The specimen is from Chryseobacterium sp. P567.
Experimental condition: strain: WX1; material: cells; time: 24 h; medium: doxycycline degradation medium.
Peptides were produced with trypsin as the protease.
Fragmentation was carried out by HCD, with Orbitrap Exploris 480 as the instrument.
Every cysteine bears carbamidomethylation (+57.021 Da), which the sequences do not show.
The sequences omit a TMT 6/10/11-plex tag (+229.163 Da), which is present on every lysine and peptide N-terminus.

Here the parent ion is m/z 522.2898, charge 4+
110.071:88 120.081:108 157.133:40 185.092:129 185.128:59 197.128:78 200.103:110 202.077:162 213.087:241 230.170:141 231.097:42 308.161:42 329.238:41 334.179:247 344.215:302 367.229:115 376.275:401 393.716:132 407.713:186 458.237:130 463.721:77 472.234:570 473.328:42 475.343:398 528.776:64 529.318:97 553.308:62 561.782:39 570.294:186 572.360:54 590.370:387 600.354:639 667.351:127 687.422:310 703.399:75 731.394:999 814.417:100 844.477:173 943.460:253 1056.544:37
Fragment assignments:
472.23 → b5++
376.28 → y1
475.34 → y2
590.37 → y3
687.42 → y4
344.22 → y4++
943.46 → b5
334.18 → b3++
213.09 → int PD
570.29 → b7-H2O++
407.71 → b4++
230.17 → tag ion
185.09 → int PD-CO
667.35 → b3
367.23 → b1
120.08 → imm. F
814.42 → b4
110.07 → imm. H
463.72 → b5-NH3++
528.78 → b6++
553.31 → b2
572.36 → y3-H2O
231.10 → int TE
1056.54 → b6
Leading candidate: HWNFEITEIPDVK (confidence 99%)
Intensity explained: 62%
Backbone bonds with an ion: 10 of 12
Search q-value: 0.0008
Precursor neutral mass: 2085.130 Da